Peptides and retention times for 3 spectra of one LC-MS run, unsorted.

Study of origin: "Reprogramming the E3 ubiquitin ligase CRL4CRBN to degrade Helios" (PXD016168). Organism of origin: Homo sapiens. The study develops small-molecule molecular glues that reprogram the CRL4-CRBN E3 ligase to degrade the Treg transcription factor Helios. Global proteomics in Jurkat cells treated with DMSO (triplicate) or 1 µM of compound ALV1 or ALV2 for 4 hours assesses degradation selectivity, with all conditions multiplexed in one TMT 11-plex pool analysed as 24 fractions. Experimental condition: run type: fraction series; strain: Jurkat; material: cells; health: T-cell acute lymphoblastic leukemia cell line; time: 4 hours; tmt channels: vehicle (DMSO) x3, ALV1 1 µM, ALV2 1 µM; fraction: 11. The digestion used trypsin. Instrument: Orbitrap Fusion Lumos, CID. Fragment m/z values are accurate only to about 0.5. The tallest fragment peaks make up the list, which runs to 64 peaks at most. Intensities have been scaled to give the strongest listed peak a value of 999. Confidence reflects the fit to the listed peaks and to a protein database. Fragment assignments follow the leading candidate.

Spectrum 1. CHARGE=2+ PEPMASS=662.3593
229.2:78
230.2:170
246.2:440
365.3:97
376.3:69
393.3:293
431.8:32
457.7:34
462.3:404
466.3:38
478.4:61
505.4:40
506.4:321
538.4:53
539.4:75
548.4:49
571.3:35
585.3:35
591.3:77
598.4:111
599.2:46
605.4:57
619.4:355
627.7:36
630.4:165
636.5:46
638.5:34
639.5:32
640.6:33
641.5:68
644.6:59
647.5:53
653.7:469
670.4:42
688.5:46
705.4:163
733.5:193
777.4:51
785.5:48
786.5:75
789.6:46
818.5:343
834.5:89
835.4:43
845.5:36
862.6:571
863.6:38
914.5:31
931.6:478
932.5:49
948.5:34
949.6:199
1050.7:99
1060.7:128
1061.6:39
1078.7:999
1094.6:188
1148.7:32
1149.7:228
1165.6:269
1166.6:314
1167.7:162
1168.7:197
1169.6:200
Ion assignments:
- y2, 246.2
- y4, 462.3
- y5, 591.3
- y6, 705.4
- y7, 818.5
- y8, 931.6
- y8^2, 466.3
- b1, 393.3
- b2, 506.4
- b3, 619.4
- b4, 733.5
- b5, 862.6
- b6, 949.6
- b7, 1078.7
- b8, 1149.7
- y2-NH3, 229.2
- y8-NH3, 914.5
- b5-NH3, 845.5
- b7-H2O, 1060.7
- a1, 365.3
- a2, 478.4
- a5, 834.5
- a7, 1050.7
- precursor-H2O^2, 653.7
- b5 M+1, 863.6
Peptide: (+229.16)-YILNESEAR
Estimated confidence: 99%
RT: 44.6 min

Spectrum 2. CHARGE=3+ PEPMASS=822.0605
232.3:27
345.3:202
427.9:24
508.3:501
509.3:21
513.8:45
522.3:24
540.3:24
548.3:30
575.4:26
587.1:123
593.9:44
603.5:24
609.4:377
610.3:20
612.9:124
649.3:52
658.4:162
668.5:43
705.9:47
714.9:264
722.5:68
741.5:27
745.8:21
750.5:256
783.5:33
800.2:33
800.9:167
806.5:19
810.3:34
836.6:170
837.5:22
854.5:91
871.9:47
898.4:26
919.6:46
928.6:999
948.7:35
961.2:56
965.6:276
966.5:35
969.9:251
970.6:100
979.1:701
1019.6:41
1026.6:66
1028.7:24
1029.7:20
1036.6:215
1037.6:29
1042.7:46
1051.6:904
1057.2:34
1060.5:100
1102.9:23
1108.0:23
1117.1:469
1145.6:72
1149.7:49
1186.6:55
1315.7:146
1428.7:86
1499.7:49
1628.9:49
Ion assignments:
- y2, 232.3
- y3, 345.3
- y4, 508.3
- y5, 609.4
- y6, 722.5
- y7, 836.6
- y8, 965.6
- y9, 1036.6
- y10, 1149.7
- y10^2, 575.4
- b2, 540.3
- b3, 668.5
- b4, 783.5
- b5, 854.5
- b7, 1026.6
- b8, 1186.6
- b9, 1315.7
- b9^2, 658.4
- b10, 1428.7
- b10^2, 714.9
- b11, 1499.7
- b11^2, 750.5
- b12, 1628.9
- b13^2, 871.9
- b14^2, 928.6
- b15^2, 979.1
- b16^2, 1060.5
- b17^2, 1117.1
- b18^2, 1145.6
- y8-NH3, 948.7
- y9-NH3, 1019.6
- b2-H2O, 522.3
- b9-H2O^2, 649.3
- b10-H2O^2, 705.9
- b11-H2O^2, 741.5
- b14-H2O^2, 919.6
- b16-H2O^2, 1051.6
- y4 M+1, 509.3
- y5 M+1, 610.3
- y8 M+1, 966.5
- y9 M+1, 1037.6
Peptide: (+229.16)-YFQDADGC(+57.02)ELAENITYLGR
Estimated confidence: 99%
RT: 170.2 min

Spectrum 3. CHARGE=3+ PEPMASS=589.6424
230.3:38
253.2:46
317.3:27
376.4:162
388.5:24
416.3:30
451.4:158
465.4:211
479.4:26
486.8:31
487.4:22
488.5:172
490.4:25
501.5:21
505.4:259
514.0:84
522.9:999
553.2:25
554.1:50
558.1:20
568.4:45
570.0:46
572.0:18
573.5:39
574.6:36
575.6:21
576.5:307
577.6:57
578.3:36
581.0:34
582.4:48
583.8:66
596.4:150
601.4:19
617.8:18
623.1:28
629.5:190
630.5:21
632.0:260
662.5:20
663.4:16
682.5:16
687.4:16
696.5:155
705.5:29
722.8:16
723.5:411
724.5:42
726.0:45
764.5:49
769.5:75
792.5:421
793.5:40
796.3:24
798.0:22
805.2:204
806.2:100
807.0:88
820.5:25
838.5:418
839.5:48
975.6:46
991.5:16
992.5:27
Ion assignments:
- y1, 376.4
- y2, 505.4
- y3, 576.5
- y4, 723.5
- y5, 838.5
- y6, 975.6
- y6^2, 488.5
- y7^2, 570.0
- y10^2, 726.0
- b1, 317.3
- b3, 501.5
- b4, 629.5
- b5, 792.5
- b6^2, 465.4
- b7^2, 522.9
- b8^2, 596.4
- b9^2, 632.0
- b10^2, 696.5
- y2-H2O, 487.4
- y4-H2O, 705.5
- y5-H2O, 820.5
- b7-H2O^2, 514.0
- y3 M+1, 577.6
- b4 M+1, 630.5
- y4 M+1, 724.5
- b5 M+1, 793.5
- y5 M+1, 839.5
Peptide: (+229.16)-SPSQYHDFAEK(+229.16)
Estimated confidence: 99%
RT: 36.2 min